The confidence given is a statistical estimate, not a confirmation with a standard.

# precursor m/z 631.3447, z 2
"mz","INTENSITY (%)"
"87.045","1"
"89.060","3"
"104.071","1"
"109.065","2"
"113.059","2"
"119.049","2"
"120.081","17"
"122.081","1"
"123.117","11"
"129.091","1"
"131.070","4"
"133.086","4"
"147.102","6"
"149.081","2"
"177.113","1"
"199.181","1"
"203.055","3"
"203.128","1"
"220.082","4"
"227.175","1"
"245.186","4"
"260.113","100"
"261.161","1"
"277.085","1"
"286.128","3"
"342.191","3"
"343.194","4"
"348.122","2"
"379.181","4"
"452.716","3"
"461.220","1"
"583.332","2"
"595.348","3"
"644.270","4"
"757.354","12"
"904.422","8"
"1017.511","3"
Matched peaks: y2 +LL at 245.186, b2 +M[+15.9949]E at 277.085, b3 +A at 348.122, b7 at 644.270, b8 +L at 757.354, b9 +F at 904.422, b10 +L at 1017.511, y2-H2O at 227.175, imm. F at 120.081
Candidate: M[+15.9949]EAPAAGLFLLL
Est. probability: 99%
Other candidates: nothing close
Formula: C59H96N12O16S
Calculated monoisotopic mass: 1260.6788 Da
Explained intensity: 23%
Cleavages seen: 6 of 11
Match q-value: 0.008
Taxon: Homo sapiens
Measured neutral mass: 1260.675 Da
Stretches of unproven order: M1-E2, P4-G7

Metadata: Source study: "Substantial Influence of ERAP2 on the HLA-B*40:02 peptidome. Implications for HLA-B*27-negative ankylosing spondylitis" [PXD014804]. Species sampled: Homo sapiens. The sample: strain: HMy2.C1R transfected with HLA-B*40:02; material: B lymphoblastoid cells; extract: HLA class I-bound peptides (W6/32 immunoaffinity, acid elution). Sample preparation did not include digestion with a protease. Setup: Q Exactive, HCD.